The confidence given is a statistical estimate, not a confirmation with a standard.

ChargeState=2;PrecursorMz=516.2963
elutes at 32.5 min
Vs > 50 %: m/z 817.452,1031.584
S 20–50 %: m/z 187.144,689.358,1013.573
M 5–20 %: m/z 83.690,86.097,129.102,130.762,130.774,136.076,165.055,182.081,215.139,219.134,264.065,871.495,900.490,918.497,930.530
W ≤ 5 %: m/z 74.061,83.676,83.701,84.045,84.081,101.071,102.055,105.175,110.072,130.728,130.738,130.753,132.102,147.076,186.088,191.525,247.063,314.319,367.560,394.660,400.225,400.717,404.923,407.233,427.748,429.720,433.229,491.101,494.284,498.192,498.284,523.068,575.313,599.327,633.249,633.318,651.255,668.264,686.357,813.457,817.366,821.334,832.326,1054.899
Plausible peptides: {"TLKNREASL": "99%"}
Modified residues: none
Molecular formula: C43H78N14O15
Calculated monoisotopic mass: 1030.5771 Da
Error: +0.9 ppm
Intensity explained: 59%
Cleavages seen: 6 of 8
Residues the ladder does not order: R5-A7
Identified fragments: 132.10: y1 | 219.13: y2 | 575.31: y5 | 689.36: y6 | 817.45: y7 | 930.53: y8 | 215.14: b2 | 813.46: b7 | 407.23: b7²⁺ | 900.49: b8 | 400.23: y7-H2O²⁺ | 400.72: y7-NH3²⁺ | 74.06: a1 | 187.14: a2 | 1031.58: precursor | 84.05: imm E-H2O | 84.08: imm K-NH3 | 86.10: imm L/I | 102.06: imm E

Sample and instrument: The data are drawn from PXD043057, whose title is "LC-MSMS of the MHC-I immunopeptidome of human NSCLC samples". In terms of species, the sample is from Homo sapiens. Experimental condition: material: lung tumor tissue; clinical group: non-small cell lung carcinoma; extract: MHC class I immunoprecipitation (W6/32), eluted peptides. No protease was added before measurement. The mass spectrometer used for acquisition was orbitrap.